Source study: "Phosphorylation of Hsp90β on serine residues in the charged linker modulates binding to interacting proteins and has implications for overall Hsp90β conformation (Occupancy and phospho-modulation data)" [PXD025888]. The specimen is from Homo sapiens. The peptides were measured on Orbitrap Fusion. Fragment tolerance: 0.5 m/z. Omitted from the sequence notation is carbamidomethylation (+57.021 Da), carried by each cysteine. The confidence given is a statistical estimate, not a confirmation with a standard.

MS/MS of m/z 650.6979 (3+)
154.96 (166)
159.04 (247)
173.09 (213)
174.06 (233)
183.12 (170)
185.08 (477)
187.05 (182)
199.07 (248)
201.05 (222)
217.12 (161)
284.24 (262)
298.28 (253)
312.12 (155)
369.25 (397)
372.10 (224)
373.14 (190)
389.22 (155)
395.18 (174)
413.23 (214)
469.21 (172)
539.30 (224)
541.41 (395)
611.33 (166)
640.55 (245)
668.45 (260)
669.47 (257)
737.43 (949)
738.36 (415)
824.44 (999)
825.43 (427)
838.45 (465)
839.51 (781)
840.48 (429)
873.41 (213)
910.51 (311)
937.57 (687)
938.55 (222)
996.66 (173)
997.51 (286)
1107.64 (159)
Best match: EALVDTLTGILSPVQEVR(+10), probability 99%
Formula: C79[13C]6H146N18[15N]4O29
Monoisotopic mass: 1949.0709 Da
Precursor error: +0.5 ppm
Bonds covered: 8 of 17
Protein: Importin-9 (IPO9, Q96P70)
Residues: 23-40
Residues the ladder does not order: E1-A2, L3-T8, G9-I10, P13-V14, Q15-E16
Peak identities: [(824.44, "y7"), (737.43, "y6"), (937.57, "y8"), (185.08, "y1"), (825.43, "y7 iso1"), (738.36, "y6 iso1"), (369.25, "y6++"), (541.41, "y4"), (284.24, "y2"), (938.55, "y8 iso1"), (201.05, "b2"), (413.23, "y3 or b4"), (173.09, "a2"), (395.18, "b4-H2O or y3-H2O"), (469.21, "y8++"), (183.12, "b2-H2O"), (611.33, "b6-H2O"), (1107.64, "y10")]